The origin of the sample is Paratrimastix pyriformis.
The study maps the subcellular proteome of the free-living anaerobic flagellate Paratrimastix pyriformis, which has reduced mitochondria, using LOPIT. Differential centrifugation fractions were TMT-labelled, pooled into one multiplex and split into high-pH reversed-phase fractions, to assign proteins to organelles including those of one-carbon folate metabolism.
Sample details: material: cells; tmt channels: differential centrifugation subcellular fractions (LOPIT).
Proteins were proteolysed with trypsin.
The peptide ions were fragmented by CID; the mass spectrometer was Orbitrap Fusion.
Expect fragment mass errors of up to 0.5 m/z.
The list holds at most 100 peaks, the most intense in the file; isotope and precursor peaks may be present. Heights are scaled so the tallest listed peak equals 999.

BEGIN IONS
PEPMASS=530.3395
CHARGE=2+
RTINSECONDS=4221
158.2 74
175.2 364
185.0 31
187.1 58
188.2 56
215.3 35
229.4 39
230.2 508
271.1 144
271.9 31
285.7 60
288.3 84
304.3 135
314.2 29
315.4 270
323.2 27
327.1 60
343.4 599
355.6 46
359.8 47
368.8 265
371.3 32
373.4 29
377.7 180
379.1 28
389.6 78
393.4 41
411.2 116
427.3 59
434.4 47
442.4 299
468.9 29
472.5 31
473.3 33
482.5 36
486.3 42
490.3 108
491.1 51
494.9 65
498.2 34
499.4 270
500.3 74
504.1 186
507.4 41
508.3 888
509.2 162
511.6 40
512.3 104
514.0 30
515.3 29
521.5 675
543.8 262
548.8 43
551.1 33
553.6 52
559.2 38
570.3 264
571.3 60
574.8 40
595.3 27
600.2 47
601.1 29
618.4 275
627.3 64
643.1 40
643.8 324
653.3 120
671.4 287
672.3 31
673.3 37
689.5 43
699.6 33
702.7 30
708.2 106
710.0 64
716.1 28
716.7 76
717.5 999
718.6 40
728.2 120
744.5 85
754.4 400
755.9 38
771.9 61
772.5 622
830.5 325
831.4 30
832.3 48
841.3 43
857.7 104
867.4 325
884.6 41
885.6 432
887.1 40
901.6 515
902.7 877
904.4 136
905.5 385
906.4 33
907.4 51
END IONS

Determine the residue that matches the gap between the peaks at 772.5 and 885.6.
Peak-to-peak difference 113.1; matches leucine or isoleucine (L/I), residue mass 113.1.

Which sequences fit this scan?
1. [TMT6plex]-IVQTTLR (near certain)

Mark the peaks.
717.5 -> y6 | 521.5 -> prec-H2O 2+ | 772.5 -> b5 | 343.4 -> b1 | 885.6 -> b6 | 175.2 -> y1 | 442.4 -> b2 | 671.4 -> b4 | 618.4 -> y5 | 315.4 -> a1 | 570.3 -> b3 | 271.1 -> y2-NH3 | 490.3 -> y4 | 744.5 -> a5 | 288.3 -> y2 | 571.3 -> b3 13C | 718.6 -> y6 13C | 473.3 -> y4-NH3 | 672.3 -> b4 13C

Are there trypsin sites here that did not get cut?
No.